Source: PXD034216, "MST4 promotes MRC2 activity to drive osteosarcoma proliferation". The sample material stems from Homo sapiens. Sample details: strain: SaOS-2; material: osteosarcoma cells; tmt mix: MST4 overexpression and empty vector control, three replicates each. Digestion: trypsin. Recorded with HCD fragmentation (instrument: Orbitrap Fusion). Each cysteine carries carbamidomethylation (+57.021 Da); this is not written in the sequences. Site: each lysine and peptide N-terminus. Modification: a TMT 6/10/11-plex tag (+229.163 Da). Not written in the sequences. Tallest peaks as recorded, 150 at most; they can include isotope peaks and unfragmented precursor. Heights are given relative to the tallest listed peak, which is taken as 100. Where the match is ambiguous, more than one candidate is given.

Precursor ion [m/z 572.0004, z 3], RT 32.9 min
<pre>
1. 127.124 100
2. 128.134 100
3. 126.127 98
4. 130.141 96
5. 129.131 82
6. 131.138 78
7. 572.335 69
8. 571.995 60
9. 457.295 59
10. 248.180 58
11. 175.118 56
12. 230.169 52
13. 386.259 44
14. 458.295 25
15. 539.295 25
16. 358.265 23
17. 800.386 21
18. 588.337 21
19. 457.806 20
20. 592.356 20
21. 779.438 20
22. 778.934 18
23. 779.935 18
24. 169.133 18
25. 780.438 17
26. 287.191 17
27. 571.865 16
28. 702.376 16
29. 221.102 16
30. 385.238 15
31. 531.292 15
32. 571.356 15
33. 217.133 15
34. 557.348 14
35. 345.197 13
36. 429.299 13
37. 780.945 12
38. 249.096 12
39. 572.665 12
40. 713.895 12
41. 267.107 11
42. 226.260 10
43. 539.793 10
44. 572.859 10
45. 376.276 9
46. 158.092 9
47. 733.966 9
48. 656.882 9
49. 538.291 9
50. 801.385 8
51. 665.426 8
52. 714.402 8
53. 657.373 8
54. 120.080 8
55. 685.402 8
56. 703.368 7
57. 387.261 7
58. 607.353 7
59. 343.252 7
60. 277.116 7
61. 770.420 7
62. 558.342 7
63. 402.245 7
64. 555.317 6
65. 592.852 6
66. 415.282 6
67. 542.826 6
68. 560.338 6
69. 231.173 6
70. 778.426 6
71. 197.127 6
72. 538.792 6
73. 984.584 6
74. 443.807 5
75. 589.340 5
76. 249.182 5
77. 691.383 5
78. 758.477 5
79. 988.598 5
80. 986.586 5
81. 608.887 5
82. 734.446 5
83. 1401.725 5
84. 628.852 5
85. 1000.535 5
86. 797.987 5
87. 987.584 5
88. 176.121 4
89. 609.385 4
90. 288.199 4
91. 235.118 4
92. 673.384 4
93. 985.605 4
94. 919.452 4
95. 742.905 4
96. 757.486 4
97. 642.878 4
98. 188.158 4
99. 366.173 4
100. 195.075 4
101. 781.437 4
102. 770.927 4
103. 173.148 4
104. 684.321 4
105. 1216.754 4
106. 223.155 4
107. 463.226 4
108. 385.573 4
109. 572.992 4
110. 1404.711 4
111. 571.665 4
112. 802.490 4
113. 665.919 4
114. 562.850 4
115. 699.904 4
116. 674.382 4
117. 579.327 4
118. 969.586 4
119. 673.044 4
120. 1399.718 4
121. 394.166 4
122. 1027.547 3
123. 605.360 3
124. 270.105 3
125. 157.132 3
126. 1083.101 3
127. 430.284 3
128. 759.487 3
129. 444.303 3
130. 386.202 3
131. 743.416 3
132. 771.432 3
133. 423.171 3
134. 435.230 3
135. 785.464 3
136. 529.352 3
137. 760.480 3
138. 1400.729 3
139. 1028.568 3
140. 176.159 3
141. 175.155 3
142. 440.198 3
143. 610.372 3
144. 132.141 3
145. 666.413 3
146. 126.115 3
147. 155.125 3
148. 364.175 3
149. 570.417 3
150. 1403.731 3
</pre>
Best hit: DLVKPGDENLR
Match confidence: 99%
Modifications: only the fixed ones; Theoretical neutral mass: 1712.9827 Da; Mass error: -1.9 ppm; Explained intensity: 45%; Bond coverage: 8 of 10; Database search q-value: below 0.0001; Protein: GRIP1-associated protein 1 (GRIPAP1, Q4V328); Protein's organism: Homo sapiens; Precursor neutral mass: 1712.979 Da
Matched peaks: 127.124 reporter; 128.134 reporter; 126.127 reporter; 130.141 reporter; 129.131 reporter; 131.138 reporter; 175.118 y1; 230.169 cleaved tag; 800.386 y7; 457.806 b4^2; 592.356 b7^2; 531.292 y4; 557.348 b3; 345.197 b1; 713.895 b9^2; 158.092 y1-NH3; 656.882 b8^2; 801.385 y7 13C; 714.402 b9^2 13C; 685.402 y10^2; 402.245 y3; 592.852 b7^2 13C; 231.173 cleaved tag 13C; 628.852 y9^2; 176.121 y1 13C; 288.199 y2; 579.327 y8^2; 270.105 internal-PGD; 430.284 a2; 529.352 a3; 132.141 reporter 13C; 126.115 reporter; 570.417 internal-LVK